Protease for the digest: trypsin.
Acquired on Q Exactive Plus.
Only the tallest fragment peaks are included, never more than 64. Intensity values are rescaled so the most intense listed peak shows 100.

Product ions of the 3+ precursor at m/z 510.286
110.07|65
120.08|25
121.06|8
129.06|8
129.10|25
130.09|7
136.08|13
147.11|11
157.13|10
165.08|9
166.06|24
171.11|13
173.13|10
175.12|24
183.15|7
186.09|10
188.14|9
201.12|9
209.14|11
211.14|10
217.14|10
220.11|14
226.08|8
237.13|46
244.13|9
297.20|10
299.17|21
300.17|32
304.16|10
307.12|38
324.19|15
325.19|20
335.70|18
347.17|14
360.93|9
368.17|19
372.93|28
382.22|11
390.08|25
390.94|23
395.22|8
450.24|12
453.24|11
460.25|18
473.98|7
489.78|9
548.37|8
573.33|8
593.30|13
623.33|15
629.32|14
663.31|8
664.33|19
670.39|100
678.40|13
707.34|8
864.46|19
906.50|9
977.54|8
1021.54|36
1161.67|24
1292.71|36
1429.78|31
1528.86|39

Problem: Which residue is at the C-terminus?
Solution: Arginine [R].

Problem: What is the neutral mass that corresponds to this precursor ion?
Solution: The value is 1527.836 Da, the product of (m/z − 1.00728) and 3.

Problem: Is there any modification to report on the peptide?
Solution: No, none.

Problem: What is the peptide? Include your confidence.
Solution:
1. VHMLALGHPILGDR: firm

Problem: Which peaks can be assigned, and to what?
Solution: imm. H (110.07); internal LG (171.11); y1 (175.12); internal PI-CO (183.15); a2 (209.14); internal PI (211.14); b2 (237.13); b6-H2O^2+ (324.19); y6^2+ (335.70); y3 (347.17); b3 (368.17); y7-H2O^2+ (395.22); y4 (460.25); y5 (573.33); y6 (670.39); y8 (864.46); y9 (977.54); y11 (1161.67); y12 (1292.71); y13 (1429.78)